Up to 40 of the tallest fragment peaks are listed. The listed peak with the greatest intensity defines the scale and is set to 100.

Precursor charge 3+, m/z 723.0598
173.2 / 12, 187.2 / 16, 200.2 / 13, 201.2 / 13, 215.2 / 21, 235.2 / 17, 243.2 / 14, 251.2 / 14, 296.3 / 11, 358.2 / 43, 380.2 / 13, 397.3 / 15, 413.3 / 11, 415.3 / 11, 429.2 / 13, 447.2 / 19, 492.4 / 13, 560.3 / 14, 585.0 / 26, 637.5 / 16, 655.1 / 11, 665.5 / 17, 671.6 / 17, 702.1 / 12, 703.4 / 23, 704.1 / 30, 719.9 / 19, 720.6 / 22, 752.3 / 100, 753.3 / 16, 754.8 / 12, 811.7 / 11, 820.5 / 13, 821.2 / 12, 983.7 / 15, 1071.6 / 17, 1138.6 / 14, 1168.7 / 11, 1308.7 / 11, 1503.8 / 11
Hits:
1. LTVTLHPPPTDSTLRPM(+15.99)FK, probability 0.90
Modifications: oxidation on M17
Molecular formula: C98H159N25O28S
Calculated mass: 2166.1507 Da
Mass error: +3.2 ppm
Explained intensity: 41%
Bonds covered: 6 of 18
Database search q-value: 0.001
From protein: Titin (TTN, Q8WZ42)
Protein's organism: Homo sapiens
Precursor neutral mass: 2166.158 Da
Order not shown by the fragments: L1-T2, V3-T4, P9-K19
Peak assignments:
- 187.2: a(2)
- 215.2: b(2)
- 296.3: b(3)-H2O
- 397.3: b(4)-H2O
- 415.3: b(4)
- 585.0: y(15)^3
- 637.5: a(6)
- 655.1: y(11)^2
- 665.5: b(6)
- 703.4: y(12)^2
- 752.3: y(13)^2
- 820.5: y(14)^2
- 1308.7: y(11)

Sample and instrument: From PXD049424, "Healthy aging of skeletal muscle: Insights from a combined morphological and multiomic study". The sample was obtained from Homo sapiens. Sample details: material: skeletal muscle biopsy; clinical group: healthy (no neuromuscular disorder); extract: whole tissue protein lysate, tryptic digest. Proteolysis: trypsin. How were the spectra acquired? On Orbitrap Fusion Lumos, using HCD. Fragment tolerance: 0.5 m/z.